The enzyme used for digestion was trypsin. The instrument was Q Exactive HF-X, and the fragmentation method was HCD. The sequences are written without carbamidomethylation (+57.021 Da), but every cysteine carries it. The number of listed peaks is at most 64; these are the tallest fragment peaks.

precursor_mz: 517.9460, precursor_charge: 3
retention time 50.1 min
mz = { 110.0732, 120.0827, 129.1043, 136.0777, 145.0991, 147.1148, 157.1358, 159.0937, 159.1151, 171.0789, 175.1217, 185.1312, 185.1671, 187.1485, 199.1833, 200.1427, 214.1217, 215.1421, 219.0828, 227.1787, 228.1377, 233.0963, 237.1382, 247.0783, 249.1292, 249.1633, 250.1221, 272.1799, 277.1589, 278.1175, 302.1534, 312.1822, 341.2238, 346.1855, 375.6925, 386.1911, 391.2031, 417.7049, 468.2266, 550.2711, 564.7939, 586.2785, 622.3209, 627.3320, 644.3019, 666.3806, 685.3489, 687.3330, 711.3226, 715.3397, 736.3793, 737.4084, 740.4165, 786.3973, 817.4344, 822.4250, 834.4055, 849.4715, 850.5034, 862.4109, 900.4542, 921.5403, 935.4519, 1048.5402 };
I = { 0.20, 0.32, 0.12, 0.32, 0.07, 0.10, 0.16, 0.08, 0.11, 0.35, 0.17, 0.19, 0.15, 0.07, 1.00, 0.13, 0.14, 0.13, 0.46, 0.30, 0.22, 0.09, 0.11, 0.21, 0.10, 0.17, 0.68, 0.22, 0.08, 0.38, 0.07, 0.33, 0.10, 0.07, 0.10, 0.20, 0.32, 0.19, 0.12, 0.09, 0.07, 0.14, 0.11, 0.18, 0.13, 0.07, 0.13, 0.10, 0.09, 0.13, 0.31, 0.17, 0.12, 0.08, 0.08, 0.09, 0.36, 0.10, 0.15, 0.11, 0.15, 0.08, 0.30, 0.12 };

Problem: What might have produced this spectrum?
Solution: LLNYITPDHVHVM, high

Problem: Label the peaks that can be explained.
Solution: 249.1292 = y2 +VM; 386.1911 = y3 +H; 622.3209 = y5 +HV; 834.4055 = y7 +PD; 417.7049 = y7²⁺; 935.4519 = y8 +T; 468.2266 = y8²⁺; 1048.5402 = y9 +I; 227.1787 = b2 +LL; 341.2238 = b3 +N; 199.1833 = a2; 391.2031 = int LNY; 586.2785 = int PDHVH; 685.3489 = int PDHVHV; 110.0732 = immonium H; 136.0777 = immonium Y

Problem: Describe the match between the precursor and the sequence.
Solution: The deviation from the calculated m/z of 517.9378 is +15.9 ppm.

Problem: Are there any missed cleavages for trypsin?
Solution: No missed sites.

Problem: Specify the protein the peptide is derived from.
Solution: Fe-S cluster assembly ATPase SufC (sufC, A0A291KH10, Brochothrix thermosphacta), residues 209 to 221.